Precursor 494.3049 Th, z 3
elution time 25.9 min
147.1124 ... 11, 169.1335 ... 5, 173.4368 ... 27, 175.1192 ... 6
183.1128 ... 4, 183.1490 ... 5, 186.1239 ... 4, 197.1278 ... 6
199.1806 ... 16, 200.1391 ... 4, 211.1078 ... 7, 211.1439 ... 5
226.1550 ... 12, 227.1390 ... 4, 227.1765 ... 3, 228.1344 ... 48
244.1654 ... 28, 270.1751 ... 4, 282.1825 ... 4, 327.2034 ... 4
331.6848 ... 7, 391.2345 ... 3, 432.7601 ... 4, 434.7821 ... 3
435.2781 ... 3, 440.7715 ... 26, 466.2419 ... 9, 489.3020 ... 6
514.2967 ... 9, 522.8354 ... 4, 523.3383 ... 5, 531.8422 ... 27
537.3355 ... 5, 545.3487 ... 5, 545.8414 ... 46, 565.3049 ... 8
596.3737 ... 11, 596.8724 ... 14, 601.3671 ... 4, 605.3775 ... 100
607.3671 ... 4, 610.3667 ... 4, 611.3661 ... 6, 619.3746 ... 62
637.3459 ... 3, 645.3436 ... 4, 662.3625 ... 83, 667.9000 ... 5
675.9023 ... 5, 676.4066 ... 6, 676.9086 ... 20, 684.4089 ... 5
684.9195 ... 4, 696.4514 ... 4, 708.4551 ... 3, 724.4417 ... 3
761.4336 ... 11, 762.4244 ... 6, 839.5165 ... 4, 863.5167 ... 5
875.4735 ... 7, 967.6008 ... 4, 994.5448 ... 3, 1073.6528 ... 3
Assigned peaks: none made
Interpretation: unidentified
Observed mass: 1479.893 Da

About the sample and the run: This sample is of Clostridioides difficile 630 origin. Conditions of this sample: strain: 630; material: cell lysate; extract: RNA-bait pull-down eluate (streptavidin beads). Peptides were generated by digestion with trypsin. Recorded with HCD fragmentation (instrument: Orbitrap Fusion).